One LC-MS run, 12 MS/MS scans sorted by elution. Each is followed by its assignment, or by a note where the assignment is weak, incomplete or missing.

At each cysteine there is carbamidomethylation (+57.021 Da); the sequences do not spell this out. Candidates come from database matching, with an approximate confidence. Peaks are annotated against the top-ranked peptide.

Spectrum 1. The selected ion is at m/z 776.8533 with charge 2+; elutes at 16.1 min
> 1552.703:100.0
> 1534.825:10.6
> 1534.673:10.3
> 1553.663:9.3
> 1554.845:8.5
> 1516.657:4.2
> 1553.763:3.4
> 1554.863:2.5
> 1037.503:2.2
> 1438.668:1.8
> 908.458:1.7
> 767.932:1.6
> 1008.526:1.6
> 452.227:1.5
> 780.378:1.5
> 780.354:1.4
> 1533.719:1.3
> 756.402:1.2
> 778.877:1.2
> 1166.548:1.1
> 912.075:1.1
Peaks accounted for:
y3 452.227
y7 908.458
y8 1037.503
y9 1166.548
y12 1438.668
p 1552.703
Candidates, best first:
1. NGTNEEKQAEYNR, probability 0.90
Modifications: none
Chemical formula: C62H97N21O26
Monoisotopic mass: 1551.6914 Da
Measured neutral mass: 1551.692 Da

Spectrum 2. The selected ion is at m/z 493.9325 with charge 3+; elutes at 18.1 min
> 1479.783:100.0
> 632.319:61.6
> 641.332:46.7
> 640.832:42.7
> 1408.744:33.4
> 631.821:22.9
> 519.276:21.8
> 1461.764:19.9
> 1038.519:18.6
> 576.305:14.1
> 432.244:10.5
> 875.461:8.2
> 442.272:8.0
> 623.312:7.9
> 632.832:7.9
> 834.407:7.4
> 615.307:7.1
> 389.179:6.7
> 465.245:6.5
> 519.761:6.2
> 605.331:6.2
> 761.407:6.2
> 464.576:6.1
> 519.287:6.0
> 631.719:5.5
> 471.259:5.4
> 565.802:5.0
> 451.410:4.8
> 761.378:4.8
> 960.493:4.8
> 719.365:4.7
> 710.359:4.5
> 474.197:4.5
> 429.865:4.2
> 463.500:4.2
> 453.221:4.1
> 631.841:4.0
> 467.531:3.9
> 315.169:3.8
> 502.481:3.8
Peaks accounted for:
y3-H2O 315.169
y4 432.244
b4 442.272
y5 519.276
int. LYNK 519.287
y9++ 519.761
b10-NH3++ 565.802
y10++ 576.305
b5 605.331
y6-H2O 615.307
y11-H2O++ 631.821
y11-NH3++ 632.319
y11++ 640.832
y11++ M+1 641.332
b6 719.365
y7 761.407
y8 875.461
y9 1038.519
y12 1408.744
p 1479.783
Candidates, best first:
1. AKELYNKNSVEGK, probability 0.99
Modifications: none
Chemical formula: C64H106N18O22
Monoisotopic mass: 1478.7729 Da
Measured neutral mass: 1478.776 Da

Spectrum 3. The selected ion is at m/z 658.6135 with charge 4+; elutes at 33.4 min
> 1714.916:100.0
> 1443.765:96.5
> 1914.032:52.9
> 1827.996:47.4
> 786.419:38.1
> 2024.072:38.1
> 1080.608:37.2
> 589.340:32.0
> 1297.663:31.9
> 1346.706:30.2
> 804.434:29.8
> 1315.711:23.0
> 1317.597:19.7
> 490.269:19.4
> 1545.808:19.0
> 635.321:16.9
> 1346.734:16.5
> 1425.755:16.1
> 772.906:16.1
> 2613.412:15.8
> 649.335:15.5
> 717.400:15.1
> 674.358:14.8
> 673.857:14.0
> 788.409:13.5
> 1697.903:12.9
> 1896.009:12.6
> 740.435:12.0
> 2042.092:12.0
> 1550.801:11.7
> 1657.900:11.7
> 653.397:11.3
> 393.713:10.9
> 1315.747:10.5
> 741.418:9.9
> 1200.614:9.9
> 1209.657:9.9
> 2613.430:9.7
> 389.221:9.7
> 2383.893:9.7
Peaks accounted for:
b3 389.221
b7-H2O++ 393.713
b4 490.269
b5 589.340
b6-CH4SO 653.397
y11++ 673.857
y11++ M+1 674.358
b6 717.400
b7-CH4SO 740.435
y6 741.418
y13++ 772.906
b21+++ 786.419
b7 804.434
y9 1080.608
y10 1209.657
y11 1346.706
y12-H2O 1425.755
y12 1443.765
y14 1657.900
y15-NH3 1697.903
y15 1714.916
y16 1827.996
b18-CH4SO 1914.032
Candidates, best first:
1. M[Oxidation]KITVQSIGLTPHEPLESHIEKK, probability 0.99
Modifications: oxidation on M1
Chemical formula: C116H195N31O36S
Monoisotopic mass: 2630.4102 Da
Source protein: Ribosome-associated translation inhibitor RaiA (D1631_17150, A0A3M7L9B3)
Position in protein: 1-23
Measured neutral mass: 2630.425 Da

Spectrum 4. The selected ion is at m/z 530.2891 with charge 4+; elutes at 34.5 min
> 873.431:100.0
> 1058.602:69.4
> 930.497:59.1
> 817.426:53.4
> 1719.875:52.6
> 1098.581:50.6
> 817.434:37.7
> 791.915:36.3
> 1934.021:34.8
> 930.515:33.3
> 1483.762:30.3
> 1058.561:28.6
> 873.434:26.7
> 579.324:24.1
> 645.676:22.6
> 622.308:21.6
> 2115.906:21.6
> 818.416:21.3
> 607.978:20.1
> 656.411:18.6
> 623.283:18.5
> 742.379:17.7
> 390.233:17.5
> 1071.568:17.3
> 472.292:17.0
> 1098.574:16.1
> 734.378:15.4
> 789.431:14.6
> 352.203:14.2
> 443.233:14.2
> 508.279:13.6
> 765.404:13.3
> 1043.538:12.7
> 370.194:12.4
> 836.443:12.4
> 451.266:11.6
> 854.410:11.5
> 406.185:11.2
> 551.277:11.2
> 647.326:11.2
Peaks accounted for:
y4 390.233
int. LTHV 451.266
y6 647.326
y14++ 742.379
y15++ 791.915
y8 873.431
y10 1098.581
y14 1483.762
y16 1719.875
y18 1934.021
Candidates, best first:
1. ALLTHVGAWAPKPEQEATAK, probability 0.90
Modifications: none
Chemical formula: C96H152N26O28
Monoisotopic mass: 2117.1269 Da
Measured neutral mass: 2117.127 Da

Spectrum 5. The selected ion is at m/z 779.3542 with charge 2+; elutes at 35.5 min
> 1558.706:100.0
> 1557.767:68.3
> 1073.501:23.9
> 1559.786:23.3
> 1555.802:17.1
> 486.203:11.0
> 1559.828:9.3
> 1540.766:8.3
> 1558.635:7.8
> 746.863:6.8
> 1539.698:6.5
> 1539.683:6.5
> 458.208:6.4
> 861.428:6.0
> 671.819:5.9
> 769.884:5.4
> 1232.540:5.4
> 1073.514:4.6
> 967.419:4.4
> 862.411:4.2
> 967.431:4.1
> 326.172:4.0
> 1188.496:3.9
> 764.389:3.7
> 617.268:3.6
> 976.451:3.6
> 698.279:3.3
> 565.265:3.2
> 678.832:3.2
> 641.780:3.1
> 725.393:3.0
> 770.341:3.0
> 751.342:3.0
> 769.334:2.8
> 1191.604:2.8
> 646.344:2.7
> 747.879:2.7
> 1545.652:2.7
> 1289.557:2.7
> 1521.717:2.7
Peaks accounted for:
y5 565.265
y6 751.342
p-H2O++ 770.341
y8 967.419
Candidates, best first:
1. YIENASEWSAMEK, probability 0.90
Modifications: none
Chemical formula: C68H100N16O24S
Monoisotopic mass: 1556.6817 Da
Measured neutral mass: 1556.694 Da

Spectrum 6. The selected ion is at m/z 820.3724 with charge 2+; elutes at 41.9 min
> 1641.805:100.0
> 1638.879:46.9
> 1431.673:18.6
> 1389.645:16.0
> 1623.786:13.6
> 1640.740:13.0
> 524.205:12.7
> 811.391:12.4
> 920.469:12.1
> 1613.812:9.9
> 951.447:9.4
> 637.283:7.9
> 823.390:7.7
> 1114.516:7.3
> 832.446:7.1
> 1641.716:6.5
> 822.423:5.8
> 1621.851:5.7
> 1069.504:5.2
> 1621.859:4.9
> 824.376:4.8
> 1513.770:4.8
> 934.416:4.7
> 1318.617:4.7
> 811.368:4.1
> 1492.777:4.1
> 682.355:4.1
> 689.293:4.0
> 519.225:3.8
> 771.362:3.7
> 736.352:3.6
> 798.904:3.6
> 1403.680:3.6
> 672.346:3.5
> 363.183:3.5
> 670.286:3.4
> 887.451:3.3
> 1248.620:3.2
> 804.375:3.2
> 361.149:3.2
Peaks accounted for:
b4-H2O 361.149
y4 524.205
y5 637.283
b6 689.293
y6 736.352
p-H2O++ 811.368
y7 823.390
y8-CH4SO 887.451
y8-NH3 934.416
y8 951.447
y9 1114.516
y11 1318.617
y12 1389.645
Candidates, best first:
1. SYAGFYQSVIDDM[Oxidation]K, probability 0.99
Modifications: oxidation on M13
Chemical formula: C73H106N16O25S
Monoisotopic mass: 1638.7236 Da
Measured neutral mass: 1638.730 Da

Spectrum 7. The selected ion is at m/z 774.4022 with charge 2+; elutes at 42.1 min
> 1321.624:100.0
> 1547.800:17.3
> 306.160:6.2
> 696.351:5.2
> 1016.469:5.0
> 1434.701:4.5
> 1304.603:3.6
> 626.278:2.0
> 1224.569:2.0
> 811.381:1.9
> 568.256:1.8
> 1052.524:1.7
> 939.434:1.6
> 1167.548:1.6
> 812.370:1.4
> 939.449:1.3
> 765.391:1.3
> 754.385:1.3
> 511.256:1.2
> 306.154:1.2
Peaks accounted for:
y2 306.160
int. PGDLQ 511.256
y4 568.256
int. PGDLQD 626.278
y5 696.351
p-H2O++ 765.391
y6 811.381
y7 939.434
y8 1052.524
y9 1167.548
y10 1224.569
y11-NH3 1304.603
y11 1321.624
y12 1434.701
p 1547.800
Candidates, best first:
1. LLPGDLQDKFDMR, probability 0.99
Modifications: none
Chemical formula: C68H110N18O21S
Monoisotopic mass: 1546.7814 Da
Source protein: SDR family oxidoreductase (D1632_04455, A0A3M7LD36)
Position in protein: 209-221
Measured neutral mass: 1546.790 Da

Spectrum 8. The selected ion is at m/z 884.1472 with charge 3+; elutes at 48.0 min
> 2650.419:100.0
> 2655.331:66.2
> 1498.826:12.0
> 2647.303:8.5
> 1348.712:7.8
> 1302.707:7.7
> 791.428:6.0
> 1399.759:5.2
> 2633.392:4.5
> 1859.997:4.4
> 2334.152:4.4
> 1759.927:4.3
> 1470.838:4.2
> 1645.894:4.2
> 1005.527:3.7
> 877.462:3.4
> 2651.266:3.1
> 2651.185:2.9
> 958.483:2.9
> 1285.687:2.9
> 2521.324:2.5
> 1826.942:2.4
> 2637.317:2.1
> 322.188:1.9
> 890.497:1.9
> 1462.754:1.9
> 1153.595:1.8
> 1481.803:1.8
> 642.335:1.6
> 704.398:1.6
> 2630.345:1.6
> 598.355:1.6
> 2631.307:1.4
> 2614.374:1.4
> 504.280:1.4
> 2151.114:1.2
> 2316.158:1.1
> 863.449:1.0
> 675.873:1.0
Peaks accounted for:
y5 504.280
b5 598.355
y7 704.398
y8 791.428
y9 890.497
y10 1005.527
b11-NH3 1285.687
b11 1302.707
y13 1348.712
b12 1399.759
y14 1462.754
a13 1470.838
b13-NH3 1481.803
b13 1498.826
b14 1645.894
b16 1859.997
p 2650.419
Candidates, best first:
1. KNEIIKEVYANPVFDVSSINVSGK, probability 0.90
Modifications: none
Chemical formula: C119H192N30O38
Monoisotopic mass: 2649.4014 Da
Source protein: S9 family peptidase (D1632_12775, A0A3M7L6X9)
Position in protein: 290-313
Measured neutral mass: 2649.420 Da

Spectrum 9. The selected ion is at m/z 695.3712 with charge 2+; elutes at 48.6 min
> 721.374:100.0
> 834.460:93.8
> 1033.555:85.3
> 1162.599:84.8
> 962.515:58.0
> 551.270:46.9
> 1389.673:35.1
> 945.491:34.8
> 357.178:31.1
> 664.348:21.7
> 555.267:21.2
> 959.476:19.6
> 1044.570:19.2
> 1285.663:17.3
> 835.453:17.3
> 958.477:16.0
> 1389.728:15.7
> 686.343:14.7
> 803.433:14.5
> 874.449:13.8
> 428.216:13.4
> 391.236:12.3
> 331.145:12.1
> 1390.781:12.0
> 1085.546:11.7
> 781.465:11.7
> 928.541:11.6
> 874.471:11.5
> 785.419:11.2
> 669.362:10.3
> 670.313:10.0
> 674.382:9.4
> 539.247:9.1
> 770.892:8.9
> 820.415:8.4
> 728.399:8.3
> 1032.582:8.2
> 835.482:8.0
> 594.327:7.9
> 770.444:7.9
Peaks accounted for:
int. GIC 331.145
b3 357.178
y3 391.236
b4 428.216
b5-NH3 539.247
y4 551.270
y5 664.348
b6 669.362
y6 721.374
y7 834.460
y8-NH3 945.491
y8 962.515
y9 1033.555
y10 1162.599
p 1389.728
Candidates, best first:
1. NLEAQLGICMLK, probability 0.99
Modifications: only the fixed ones
Chemical formula: C59H104N16O18S2
Monoisotopic mass: 1388.7156 Da
Measured neutral mass: 1388.728 Da
Another precursor seems to contribute: KAPVTVANFIGLAEGKIDNK (3+, m/z 695.73): y6 674.382, y7 803.433, y8 874.471, y10 1044.570

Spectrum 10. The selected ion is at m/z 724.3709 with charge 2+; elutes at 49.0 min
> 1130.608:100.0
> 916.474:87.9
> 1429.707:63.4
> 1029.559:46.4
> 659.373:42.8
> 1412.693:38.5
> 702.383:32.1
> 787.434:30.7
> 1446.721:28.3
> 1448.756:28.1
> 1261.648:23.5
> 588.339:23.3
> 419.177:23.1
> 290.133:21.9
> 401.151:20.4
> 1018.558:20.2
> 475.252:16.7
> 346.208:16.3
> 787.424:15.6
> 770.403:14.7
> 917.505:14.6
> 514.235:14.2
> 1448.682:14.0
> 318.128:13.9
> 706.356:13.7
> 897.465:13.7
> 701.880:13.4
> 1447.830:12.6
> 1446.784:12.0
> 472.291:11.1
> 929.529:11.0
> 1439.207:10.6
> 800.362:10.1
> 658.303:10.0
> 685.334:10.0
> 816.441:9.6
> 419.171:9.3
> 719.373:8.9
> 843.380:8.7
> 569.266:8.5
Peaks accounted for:
a2 290.133
b2 318.128
y3 346.208
b3 419.177
y4 475.252
y5 588.339
y6 659.373
y7-NH3 770.403
y7 787.434
b7-NH3 843.380
y8 916.474
y9 1029.559
y10 1130.608
y11 1261.648
Candidates, best first:
1. WMTIEQALEAQK, probability 0.99
Modifications: none
Chemical formula: C64H102N16O20S
Monoisotopic mass: 1446.7177 Da
Measured neutral mass: 1446.727 Da

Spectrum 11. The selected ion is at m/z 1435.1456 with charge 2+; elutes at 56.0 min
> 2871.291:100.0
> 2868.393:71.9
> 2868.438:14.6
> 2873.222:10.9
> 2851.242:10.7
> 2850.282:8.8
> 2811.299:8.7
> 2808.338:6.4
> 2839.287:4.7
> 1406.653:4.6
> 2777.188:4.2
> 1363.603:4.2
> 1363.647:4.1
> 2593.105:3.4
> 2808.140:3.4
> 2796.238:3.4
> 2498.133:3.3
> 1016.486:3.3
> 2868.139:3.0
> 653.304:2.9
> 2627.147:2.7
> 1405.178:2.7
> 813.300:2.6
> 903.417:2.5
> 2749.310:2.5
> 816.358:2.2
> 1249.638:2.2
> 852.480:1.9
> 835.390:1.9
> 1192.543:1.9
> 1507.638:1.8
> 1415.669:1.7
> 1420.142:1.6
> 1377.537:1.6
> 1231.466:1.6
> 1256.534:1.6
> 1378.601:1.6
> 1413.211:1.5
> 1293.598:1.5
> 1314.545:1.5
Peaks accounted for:
y4 653.304
y5 816.358
y6 903.417
y7 1016.486
y19++ 1192.543
y10 1363.647
b12 1378.601
y20 2498.133
y21 2627.147
Candidates, best first:
1. EIENQGCTGLEFQPSYLSYYEWR, probability 0.90
Modifications: only the fixed ones
Chemical formula: C129H181N31O42S
Monoisotopic mass: 2868.2701 Da
Measured neutral mass: 2868.277 Da

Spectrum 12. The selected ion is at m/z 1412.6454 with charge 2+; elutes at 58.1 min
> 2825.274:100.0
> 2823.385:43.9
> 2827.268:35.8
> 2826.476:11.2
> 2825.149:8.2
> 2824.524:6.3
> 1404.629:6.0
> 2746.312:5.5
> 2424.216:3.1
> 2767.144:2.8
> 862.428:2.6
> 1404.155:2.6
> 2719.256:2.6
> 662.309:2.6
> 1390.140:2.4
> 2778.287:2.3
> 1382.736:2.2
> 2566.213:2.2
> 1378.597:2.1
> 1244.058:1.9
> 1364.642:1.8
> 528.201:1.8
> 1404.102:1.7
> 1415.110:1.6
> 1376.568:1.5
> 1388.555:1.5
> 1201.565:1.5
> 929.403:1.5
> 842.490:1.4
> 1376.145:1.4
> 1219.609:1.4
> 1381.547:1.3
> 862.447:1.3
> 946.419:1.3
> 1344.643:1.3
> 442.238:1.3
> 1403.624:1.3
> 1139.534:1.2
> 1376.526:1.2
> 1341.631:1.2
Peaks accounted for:
y4-H2O 442.238
b6 528.201
y6 662.309
y8 862.428
b10-NH3 929.403
b10 946.419
p-H2O++ 1403.624
p-NH3++ 1404.102
y23 2566.213
Candidates, best first:
1. GSNPGDASFINVYDNFTYTVSDEGVR, probability 0.60
Measured neutral mass: 2823.276 Da

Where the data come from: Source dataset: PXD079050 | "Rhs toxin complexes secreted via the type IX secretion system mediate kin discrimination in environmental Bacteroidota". Organism: Chryseobacterium nematophagum. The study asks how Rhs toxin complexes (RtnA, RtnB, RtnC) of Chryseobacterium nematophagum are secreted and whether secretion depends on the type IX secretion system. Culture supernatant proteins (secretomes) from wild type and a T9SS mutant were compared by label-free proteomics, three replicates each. Recorded for this sample: material: culture supernatant (secreted proteins); time: overnight culture; extract: TCA precipitation. For digestion, trypsin was used. Source instrument: timsTOF HT.